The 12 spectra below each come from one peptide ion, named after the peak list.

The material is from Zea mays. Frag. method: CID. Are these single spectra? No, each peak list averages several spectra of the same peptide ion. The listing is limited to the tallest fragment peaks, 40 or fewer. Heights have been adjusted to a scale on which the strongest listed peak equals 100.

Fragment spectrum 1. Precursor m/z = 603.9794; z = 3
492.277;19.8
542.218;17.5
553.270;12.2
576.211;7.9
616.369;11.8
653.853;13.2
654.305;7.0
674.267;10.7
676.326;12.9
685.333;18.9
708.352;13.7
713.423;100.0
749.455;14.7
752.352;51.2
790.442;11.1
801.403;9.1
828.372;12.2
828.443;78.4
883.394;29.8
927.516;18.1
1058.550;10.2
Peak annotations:
616.369 → y5
713.423 → y6
828.443 → y7
927.516 → y8
1058.550 → y9
492.277 → b5
752.352 → b7
883.394 → b8
542.218 → int. PPSME
576.211 → int. PSMEM
Leading candidate: PLPPSMEMVDPNTLLR (highly likely)
Modified residues: none

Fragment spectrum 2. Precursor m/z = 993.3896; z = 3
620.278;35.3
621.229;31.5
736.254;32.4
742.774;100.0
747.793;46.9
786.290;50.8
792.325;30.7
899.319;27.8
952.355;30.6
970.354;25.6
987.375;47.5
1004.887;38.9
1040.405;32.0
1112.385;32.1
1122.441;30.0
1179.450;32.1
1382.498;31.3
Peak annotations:
620.278 → y6
792.325 → y8
952.355 → y9
1112.385 → y10
742.774 → y14++
786.290 → y15++
1004.887 → y20++
1040.405 → y21++
1179.450 → y23++
1382.498 → y26++
621.229 → b5
736.254 → b6
899.319 → b7
970.354 → b8
747.793 → b14++
987.375 → precursor-H2O+++
Leading candidate: LTDC(cam)MDYATGHAASPSSTC(cam)C(cam)GDAGDTEK (highly likely)
Modified residues: carbamidomethylation on C4, carbamidomethylation on C19 and carbamidomethylation on C20

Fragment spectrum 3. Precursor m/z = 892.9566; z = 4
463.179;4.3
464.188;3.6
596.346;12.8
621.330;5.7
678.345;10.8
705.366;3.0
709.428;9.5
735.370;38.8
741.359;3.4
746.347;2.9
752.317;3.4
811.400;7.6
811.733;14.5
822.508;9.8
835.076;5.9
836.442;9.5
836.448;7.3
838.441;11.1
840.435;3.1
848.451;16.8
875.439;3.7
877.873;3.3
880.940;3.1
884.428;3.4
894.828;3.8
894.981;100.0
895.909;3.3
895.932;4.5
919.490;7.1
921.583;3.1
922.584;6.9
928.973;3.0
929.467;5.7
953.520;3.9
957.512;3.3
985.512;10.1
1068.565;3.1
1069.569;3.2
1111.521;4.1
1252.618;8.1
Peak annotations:
621.330 → y5
678.345 → y6
735.370 → y7
848.451 → y8
919.490 → y9
1252.618 → y12
928.973 → b18++
985.512 → b19++
811.400 → b23+++
835.076 → b24+++
922.584 → b9-H2O
463.179 → int. PSYD
811.733 → b23+++ iso1
929.467 → b18++ iso1
Leading candidate: PLPAVLVLHGHYAGC(cam)VGDLPSYDAFALGGPYSVR (highly likely)
Modified residues: carbamidomethylation on C15

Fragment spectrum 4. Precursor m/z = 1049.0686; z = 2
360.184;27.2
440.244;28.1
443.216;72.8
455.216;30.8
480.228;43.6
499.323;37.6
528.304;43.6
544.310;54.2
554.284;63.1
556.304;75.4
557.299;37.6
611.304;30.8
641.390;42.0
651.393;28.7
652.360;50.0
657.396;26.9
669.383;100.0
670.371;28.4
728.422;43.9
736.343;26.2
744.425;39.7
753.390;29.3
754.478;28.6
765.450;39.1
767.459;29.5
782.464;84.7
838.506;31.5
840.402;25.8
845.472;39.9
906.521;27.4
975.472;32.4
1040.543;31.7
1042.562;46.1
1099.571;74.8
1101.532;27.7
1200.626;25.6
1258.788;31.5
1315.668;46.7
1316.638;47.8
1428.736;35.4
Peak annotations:
544.310 → y5
657.396 → y6
1042.562 → y11
1099.571 → y12
1200.626 → y13
1315.668 → y14
1428.736 → y15
443.216 → b5
556.304 → b6
669.383 → b7
782.464 → b8
651.393 → b7-H2O
652.360 → b7-NH3
765.450 → b8-NH3
528.304 → a6
641.390 → a7
754.478 → a8
1040.543 → precursor-NH3++
557.299 → b6 iso1
Leading candidate: NSGIALILDTGN(deam)GGGVLGQLAR (highly likely)
Modified residues: deamidation on N12

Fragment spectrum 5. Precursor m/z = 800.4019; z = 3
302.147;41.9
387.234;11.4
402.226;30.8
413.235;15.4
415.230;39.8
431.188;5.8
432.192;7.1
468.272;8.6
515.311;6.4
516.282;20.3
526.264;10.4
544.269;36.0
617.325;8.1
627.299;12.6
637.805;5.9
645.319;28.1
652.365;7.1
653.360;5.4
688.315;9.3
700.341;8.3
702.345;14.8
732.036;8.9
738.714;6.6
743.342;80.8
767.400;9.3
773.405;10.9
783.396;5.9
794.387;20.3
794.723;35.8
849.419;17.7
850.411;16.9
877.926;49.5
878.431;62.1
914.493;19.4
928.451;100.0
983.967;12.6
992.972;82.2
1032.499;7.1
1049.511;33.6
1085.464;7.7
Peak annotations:
402.226 → y4
515.311 → y5
652.365 → y6
767.400 → y7
743.342 → y14++
849.419 → y16++
877.926 → y17++
928.451 → y18++
992.972 → y19++
1049.511 → y20++
302.147 → b3
415.230 → b4
544.269 → b5
645.319 → b6
702.345 → b7
914.493 → b9
983.967 → y19-H2O++
526.264 → b5-H2O
627.299 → b6-H2O
783.396 → b8-H2O
387.234 → a4
516.282 → a5
617.325 → a6
794.387 → precursor-H2O+++
794.723 → precursor-NH3+++
413.235 → int. GLLE
653.360 → y6 iso1
878.431 → y17++ iso1
Leading candidate: MGLLETGVLPDNGATYDHIPGTK (highly likely)
Modified residues: none

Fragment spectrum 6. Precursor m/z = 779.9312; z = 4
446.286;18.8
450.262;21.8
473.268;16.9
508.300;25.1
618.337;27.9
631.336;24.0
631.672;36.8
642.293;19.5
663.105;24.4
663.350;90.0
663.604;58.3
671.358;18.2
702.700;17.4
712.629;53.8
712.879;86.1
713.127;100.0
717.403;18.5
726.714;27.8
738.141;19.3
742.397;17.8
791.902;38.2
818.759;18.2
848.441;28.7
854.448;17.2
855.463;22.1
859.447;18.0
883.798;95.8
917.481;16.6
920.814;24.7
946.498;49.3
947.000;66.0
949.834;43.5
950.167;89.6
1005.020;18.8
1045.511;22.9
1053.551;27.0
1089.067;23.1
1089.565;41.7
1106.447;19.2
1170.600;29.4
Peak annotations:
446.286 → y4
618.337 → y6
717.403 → y7
854.448 → y8
791.902 → y14++
848.441 → y15++
946.498 → y17++
631.336 → y17+++
1053.551 → y19++
702.700 → y19+++
1089.067 → y20++
1170.600 → y21++
883.798 → y24+++
917.481 → y25+++
949.834 → y26+++
712.629 → y26++++
450.262 → b5-H2O
473.268 → int. PVLY
508.300 → int. PTPVL
671.358 → int. PTPVLY
631.672 → y17+++ iso1
712.879 → y26++++ iso1
713.127 → y26++++ iso2
947.000 → y17++ iso1
950.167 → y26+++ iso1
1089.565 → y20++ iso1
Leading candidate: LGVPTPVLYAVDPVLHTLTFEHVDGLSVK (highly likely)
Modified residues: none

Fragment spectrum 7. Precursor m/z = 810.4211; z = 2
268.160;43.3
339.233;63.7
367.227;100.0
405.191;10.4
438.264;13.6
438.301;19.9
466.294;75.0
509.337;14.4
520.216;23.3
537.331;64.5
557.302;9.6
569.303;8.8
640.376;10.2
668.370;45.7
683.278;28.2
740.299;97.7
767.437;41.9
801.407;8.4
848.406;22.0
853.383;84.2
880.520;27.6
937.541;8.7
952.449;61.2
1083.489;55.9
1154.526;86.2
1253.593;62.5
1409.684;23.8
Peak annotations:
405.191 → y3
520.216 → y4
683.278 → y5
740.299 → y6
853.383 → y7
952.449 → y8
1083.489 → y9
1154.526 → y10
1253.593 → y11
1409.684 → y13
268.160 → b3
367.227 → b4
466.294 → b5
537.331 → b6
668.370 → b7
767.437 → b8
880.520 → b9
937.541 → b10
339.233 → a4
438.301 → a5
509.337 → a6
640.376 → a7
801.407 → precursor-H2O++
Leading candidate: PLGVVAMVLGYDEEK (almost certain)
Modified residues: none

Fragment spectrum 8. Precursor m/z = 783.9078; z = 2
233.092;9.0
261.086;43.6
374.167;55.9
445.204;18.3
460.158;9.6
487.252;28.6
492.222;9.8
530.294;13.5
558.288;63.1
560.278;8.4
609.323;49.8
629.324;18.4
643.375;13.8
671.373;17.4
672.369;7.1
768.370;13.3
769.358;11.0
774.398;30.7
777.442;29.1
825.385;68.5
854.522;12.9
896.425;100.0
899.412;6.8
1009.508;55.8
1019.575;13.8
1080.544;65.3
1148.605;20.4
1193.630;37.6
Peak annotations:
492.222 → y4
768.370 → y6
825.385 → y7
896.425 → y8
1009.508 → y9
1080.544 → y10
1193.630 → y11
261.086 → b2
374.167 → b3
487.252 → b4
558.288 → b5
671.373 → b6
233.092 → a2
530.294 → a5
643.375 → a6
672.369 → b6 iso1
Leading candidate: MEIIAIAGYITDEK (almost certain)
Modified residues: none
Species: Zea mays

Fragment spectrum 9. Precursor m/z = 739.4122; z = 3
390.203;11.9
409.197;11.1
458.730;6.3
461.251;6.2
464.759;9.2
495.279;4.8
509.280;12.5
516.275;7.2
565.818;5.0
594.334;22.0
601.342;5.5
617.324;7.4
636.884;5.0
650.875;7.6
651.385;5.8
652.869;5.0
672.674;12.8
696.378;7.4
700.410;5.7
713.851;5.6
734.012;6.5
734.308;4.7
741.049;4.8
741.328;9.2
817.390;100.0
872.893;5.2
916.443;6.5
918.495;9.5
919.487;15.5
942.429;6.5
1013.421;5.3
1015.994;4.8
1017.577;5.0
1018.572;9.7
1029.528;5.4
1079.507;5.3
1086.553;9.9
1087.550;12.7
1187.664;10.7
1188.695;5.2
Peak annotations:
390.203 → y4
817.390 → y8
409.197 → y8++
916.443 → y9
458.730 → y9++
1029.528 → y10
1086.553 → y11
918.495 → b9
1017.577 → b10
509.280 → b10++
565.818 → b11++
1187.664 → b12
594.334 → b12++
650.875 → b13++
700.410 → b14++
651.385 → b13++ iso1
1087.550 → y11 iso1
Leading candidate: LLHAASPDLVLGLVPC(cam)AVGGTR (highly likely)
Modified residues: carbamidomethylation on C16

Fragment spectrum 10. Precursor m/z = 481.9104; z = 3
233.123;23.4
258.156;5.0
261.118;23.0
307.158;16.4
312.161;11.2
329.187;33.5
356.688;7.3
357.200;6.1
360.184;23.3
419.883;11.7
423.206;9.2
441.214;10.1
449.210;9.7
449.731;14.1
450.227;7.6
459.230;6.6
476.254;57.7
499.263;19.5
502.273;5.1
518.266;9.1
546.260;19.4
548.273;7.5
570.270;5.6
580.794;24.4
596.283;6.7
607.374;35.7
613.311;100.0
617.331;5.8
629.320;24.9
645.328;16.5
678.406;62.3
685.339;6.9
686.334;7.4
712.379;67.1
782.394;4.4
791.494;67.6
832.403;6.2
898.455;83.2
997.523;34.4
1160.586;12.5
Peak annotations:
329.187 → y3
476.254 → y4
613.311 → y5
307.158 → y5++
712.379 → y6
356.688 → y6++
898.455 → y7
449.731 → y7++
997.523 → y8
499.263 → y8++
1160.586 → y9
580.794 → y9++
629.320 → y10++
419.883 → y10+++
312.161 → y3-NH3
459.230 → y4-NH3
596.283 → y5-NH3
441.214 → y7-NH3++
233.123 → int. PY-CO
261.118 → int. PY
360.184 → int. PYV
423.206 → int. WVH
449.210 → int. YVW
546.260 → int. PYVW
548.273 → int. YVWV
570.270 → int. WVHF
645.328 → int. PYVWV
782.394 → int. PYVWVH
450.227 → y7++ iso1
Leading candidate: N(deam)APYVWVHFPGR (almost certain)
Modified residues: deamidation on N1

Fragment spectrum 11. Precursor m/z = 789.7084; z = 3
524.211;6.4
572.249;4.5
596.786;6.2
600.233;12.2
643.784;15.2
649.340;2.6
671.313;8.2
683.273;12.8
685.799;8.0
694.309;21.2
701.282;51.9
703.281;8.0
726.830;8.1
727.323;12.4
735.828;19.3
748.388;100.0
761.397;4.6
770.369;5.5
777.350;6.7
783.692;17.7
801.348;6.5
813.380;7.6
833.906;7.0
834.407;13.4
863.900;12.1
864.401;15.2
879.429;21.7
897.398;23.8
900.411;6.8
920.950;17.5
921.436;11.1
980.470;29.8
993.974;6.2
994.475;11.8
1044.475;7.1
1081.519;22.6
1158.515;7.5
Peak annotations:
748.388 → y6
879.429 → y7
980.470 → y8
1081.519 → y9
833.906 → y14++
600.233 → b6
701.282 → b7
897.398 → b9
1044.475 → b10
1158.515 → b11
596.786 → y10-NH3++
726.830 → y12-H2O++
727.323 → y12-NH3++
683.273 → b7-H2O
572.249 → a6
783.692 → precursor-H2O+++
834.407 → y14++ iso1
Leading candidate: PAGDMQTPVFNQTTMPSIFER (highly likely)
Modified residues: none

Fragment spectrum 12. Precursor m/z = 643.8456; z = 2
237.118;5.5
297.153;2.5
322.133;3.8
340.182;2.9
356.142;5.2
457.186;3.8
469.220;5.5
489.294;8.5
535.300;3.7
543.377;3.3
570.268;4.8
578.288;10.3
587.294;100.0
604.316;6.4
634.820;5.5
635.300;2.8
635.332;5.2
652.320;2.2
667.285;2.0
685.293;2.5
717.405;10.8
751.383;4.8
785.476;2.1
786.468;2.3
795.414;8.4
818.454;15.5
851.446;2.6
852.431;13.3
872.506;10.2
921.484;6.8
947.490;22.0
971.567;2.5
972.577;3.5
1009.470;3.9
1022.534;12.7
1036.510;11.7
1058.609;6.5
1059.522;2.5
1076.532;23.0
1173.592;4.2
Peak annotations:
489.294 → y5
604.316 → y6
717.405 → y7
818.454 → y8
947.490 → y9
1076.532 → y10
1173.592 → y11
587.294 → y11++
340.182 → b3
469.220 → b4
570.268 → b5
578.288 → y11-H2O++
1009.470 → b10-H2O
635.332 → precursor-NH3++
356.142 → int. PEE
457.186 → int. PEET
685.293 → int. PEETLD
Leading candidate: LPEETLDAASLK (almost certain)
Modified residues: none